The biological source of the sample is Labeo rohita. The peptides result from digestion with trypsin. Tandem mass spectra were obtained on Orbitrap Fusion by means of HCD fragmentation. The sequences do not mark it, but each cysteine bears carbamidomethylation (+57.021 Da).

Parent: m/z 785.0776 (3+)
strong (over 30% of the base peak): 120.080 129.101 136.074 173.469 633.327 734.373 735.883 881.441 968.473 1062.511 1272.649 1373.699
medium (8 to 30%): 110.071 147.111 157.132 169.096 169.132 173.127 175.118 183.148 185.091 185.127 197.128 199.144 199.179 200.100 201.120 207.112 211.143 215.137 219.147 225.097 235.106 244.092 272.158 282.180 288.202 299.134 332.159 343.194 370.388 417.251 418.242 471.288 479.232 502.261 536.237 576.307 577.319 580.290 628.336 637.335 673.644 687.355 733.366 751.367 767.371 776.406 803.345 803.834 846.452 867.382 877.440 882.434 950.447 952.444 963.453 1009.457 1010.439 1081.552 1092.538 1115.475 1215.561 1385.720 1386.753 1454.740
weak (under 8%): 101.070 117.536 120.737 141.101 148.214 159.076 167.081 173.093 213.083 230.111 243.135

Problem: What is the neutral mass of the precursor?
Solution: The value is 2352.211 Da, the product of (m/z − 1.00728) and 3.

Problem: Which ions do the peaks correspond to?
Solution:
a2	101.070
Imm-H	110.071
Imm-F	120.080
y1	175.118
internal-GTA	230.111
b3	244.092
y4	418.242
y5-17	502.261
y6	576.307
b12^2+	580.290
y7	633.327
b8-18	733.366
y8	734.373
b8	751.367
y9	881.441
b10	963.453
y10	968.473
b11	1062.511
y11	1081.552
b13	1272.649
b14	1385.720
b15-18	1454.740

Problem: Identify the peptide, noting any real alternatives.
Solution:
#1 AGDALVSHPDVPLISFTGGTATAR (high, 99%)